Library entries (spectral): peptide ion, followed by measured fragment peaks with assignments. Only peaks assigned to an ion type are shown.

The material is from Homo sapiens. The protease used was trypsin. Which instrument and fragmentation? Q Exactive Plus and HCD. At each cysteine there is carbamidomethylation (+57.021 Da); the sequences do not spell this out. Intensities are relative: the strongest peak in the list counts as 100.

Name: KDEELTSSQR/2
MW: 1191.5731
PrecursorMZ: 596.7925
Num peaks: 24
101.108 9 a1
102.055 9 imm. E
112.087 9 imm. R-NH3
175.119 25 y1
226.118 19 b2-H2O
227.103 13 b2-NH3
244.129 22 b2
245.078 5 DE internal
286.150 5 y2-NH3
355.161 6 b3-H2O
373.175 6 b3
374.121 6 DEE internal
390.208 7 y3
477.240 24 y4
484.204 5 b4-H2O
578.289 67 y5
587.788 10 p-H2O++
588.286 15 p-NH3++
691.373 45 y6
802.403 6 y7-H2O
820.415 46 y7
931.445 11 y8-H2O
949.458 56 y8
1064.486 100 y9
ID confidence: 0.99

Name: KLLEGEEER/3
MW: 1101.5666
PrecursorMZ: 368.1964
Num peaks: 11
102.055 97 imm. E
158.092 20 y1-NH3
175.119 100 y1
286.151 17 y2-H2O
304.161 64 y2
337.259 14 b3-H2O
355.270 41 b3
415.193 31 y3-H2O
433.204 73 y3
544.237 20 y4-H2O
619.267 19 y5
ID confidence: 0.99